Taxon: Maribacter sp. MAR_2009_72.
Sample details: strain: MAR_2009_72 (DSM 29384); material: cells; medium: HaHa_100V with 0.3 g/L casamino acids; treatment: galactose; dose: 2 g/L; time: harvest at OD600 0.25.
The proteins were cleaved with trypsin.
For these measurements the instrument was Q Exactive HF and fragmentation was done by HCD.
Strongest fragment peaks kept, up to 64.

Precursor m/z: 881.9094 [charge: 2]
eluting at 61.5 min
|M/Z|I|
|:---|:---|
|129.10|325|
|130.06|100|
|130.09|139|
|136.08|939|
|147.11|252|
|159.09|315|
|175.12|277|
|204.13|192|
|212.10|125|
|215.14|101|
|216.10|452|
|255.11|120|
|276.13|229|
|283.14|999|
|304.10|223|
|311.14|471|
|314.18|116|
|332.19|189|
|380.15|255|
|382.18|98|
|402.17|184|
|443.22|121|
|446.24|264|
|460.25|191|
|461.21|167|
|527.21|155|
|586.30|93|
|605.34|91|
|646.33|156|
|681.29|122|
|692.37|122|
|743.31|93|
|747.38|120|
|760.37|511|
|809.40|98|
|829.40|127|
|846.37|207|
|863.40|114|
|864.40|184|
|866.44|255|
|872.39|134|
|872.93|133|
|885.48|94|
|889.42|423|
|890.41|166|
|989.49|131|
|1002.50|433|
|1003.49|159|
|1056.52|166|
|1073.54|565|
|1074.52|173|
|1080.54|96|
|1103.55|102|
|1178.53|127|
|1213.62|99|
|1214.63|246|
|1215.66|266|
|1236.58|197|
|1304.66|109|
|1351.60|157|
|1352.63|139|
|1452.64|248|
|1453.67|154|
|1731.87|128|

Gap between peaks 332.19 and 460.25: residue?
Difference 128.06, in line with glutamine (Q) (residue mass 128.06).

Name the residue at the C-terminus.
Lysine (K).

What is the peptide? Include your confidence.
* FYTDYALENWQQGK - 99%

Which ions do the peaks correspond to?
129.10 [y1-H2O]; 130.09 [y1-NH3]; 136.08 [imm(Y)]; 147.11 [y1]; 159.09 [imm(W)]; 204.13 [y2]; 283.14 [a2]; 311.14 [b2]; 314.18 [y3-H2O]; 332.19 [y3]; 443.22 [y4-NH3]; 460.25 [y4]; 527.21 [b4]; 646.33 [y5]; 743.31 [b6-H2O]; 760.37 [y6]; 872.39 [y7-NH3]; 889.42 [y7]; 1002.50 [y8]; 1056.52 [y9-NH3]; 1073.54 [y9]; 1236.58 [y10]; 1351.60 [y11]; 1452.64 [y12]
Apparently also in the isolation window: SQWVGLDGAPTTQTFNIHSPIGYR, charge 3, m/z 882.44; its peaks: 175.12 [y1]; 216.10 [b2]; 402.17 [b3]; 605.34 [y5]; 692.37 [y6]; 1731.87 [y15]